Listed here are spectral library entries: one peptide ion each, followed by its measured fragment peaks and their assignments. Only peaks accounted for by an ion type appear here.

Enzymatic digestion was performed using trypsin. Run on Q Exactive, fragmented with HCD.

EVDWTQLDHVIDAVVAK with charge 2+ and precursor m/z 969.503
200.1396 39 y2-H2O
201.1235 79 a2
211.1087 41 b2-H2O
218.1507 100 y2
229.1182 19 b2
230.1137 14 TQ internal
253.0946 34 DH internal
274.1197 32 DW-CO internal
286.1400 13 DAV internal
302.1137 38 DW internal
317.2191 69 y3
326.1360 58 b3-H2O
344.1457 45 b3
352.1622 18 DHV internal
465.2466 35 LDHV internal
487.3248 52 y5
502.2318 15 a4
512.2191 32 b4-H2O
530.2233 15 b4
602.3522 15 y6
613.2646 35 b5-H2O
704.8919 26 y13²⁺
715.4361 46 y7
814.5078 18 y8
951.5657 30 y9
1066.5936 30 y10
1124.5007 43 b9
1205.5531 19 b10-H2O
1223.5751 53 b10
1408.7665 32 y13
1433.6581 18 b12-H2O
1451.6929 35 b12
1522.7253 42 b13
1621.7664 16 b14
Estimated probability: 0.99

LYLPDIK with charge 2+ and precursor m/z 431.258
183.1498 7 LP-CO internal
185.0925 6 PD-CO internal
211.1442 6 LP internal
213.0871 68 PD internal
242.1865 11 y2-H2O
249.1601 100 a2
260.1973 85 y2
277.1548 30 b2
326.1718 62 LPD internal
357.2118 2 y3-H2O
375.2241 10 y3
439.2555 9 LPDI internal
454.2668 3 y4-H2O
472.2776 72 y4
585.3627 25 y5
748.4261 6 y6
Estimated probability: 0.99

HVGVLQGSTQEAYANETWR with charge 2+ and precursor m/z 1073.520
209.1401 100 a2
237.1351 76 b2
242.1505 4 LQ internal
276.1464 23 b3-H2O
294.1569 22 b3
361.1985 6 y2
365.2305 21 a4
393.2242 32 b4
445.2245 5 y3-NH3
462.2465 17 y3
506.3074 19 b5
634.3661 6 b6
688.3068 7 y5-NH3
776.3691 11 y6
939.4395 8 y7
1010.4697 30 y8
1139.5126 18 y9
1368.6337 10 y11
1455.6591 8 y12
1512.6665 52 y13
1623.7017 24 y14-NH3
1640.7528 27 y14
1753.8224 31 y15
1909.9133 46 y17
Estimated probability: 0.99

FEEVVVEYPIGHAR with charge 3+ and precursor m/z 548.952
183.1489 35 PI-CO internal
195.0885 6 GH internal
199.1447 14 VV internal
201.1239 31 EV-CO internal
211.1443 15 PI internal
229.1183 38 EV internal
246.1558 8 y2
249.1236 56 a2
259.0927 6 EE internal
277.1185 33 b2
325.6909 27 y6²⁺
328.1872 8 EVV internal
406.1565 12 b3
423.2110 5 y4-NH3
440.2386 43 y4
476.2635 7 PIGHA internal
553.3246 24 y5
633.3469 7 y6-NH3
650.3754 100 y6
813.4377 42 y7
942.4762 35 y8
1041.5498 28 y9
Estimated probability: 0.99